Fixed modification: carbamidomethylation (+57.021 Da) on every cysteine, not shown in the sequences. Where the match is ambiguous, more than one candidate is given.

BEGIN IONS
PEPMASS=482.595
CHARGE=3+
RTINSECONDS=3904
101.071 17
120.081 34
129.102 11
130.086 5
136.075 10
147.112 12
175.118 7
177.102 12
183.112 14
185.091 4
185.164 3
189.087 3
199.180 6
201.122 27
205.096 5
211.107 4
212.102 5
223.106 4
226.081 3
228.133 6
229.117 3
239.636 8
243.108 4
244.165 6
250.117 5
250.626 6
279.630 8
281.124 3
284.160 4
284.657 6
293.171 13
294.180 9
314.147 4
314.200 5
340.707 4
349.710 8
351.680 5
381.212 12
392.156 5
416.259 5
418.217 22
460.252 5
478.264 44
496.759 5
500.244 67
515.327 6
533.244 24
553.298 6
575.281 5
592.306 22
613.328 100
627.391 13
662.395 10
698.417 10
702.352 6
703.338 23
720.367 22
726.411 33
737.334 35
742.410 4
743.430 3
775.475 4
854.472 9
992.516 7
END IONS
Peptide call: LRDDLLQNPSFK
Match probability: 99%
PTMs: none
Calculated mass: 1444.7674 Da
Intensity explained: 63%
Backbone bonds with an ion: 8 of 11
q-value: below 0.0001
From protein: Mitochondrial Rho GTPase (AXG93_4530s1130, A0A176VVL6)
Residues: 284-295
Taxon: Marchantia polymorpha
Order not shown by the fragments: L1-D4
Labelled peaks: 101.071 = imm Q, 120.081 = imm F, 129.102 = y1-H2O, 130.086 = y1-NH3, 147.112 = y1, 185.091 = internal PS, 201.122 = internal DL-CO, 212.102 = internal NP, 229.117 = internal DL, 239.636 = y4++, 243.108 = internal QN, 250.626 = b4++, 294.180 = y2, 351.680 = y6-H2O++, 381.212 = y3, 460.252 = y4-H2O, 478.264 = y4, 500.244 = b4, 575.281 = y5-NH3, 592.306 = y5, 613.328 = b5, 698.417 = a6, 702.352 = y6-H2O, 703.338 = y6-NH3, 720.367 = y6, 726.411 = b6, 854.472 = b7

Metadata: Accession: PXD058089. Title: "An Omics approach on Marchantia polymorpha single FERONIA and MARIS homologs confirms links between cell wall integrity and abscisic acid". The analysed material came from Marchantia polymorpha. Conditions of this sample: run type: fraction series; material: thallus with rhizoids; pooled conditions: Tak-1, Tak-2, Mpfer-1, Mpmri-1; extract: strong cation exchange fractionation; fraction: SCX fraction 8. Protease for the digest: trypsin. The instrument in this experiment was Q Exactive Plus; ions were fragmented by HCD.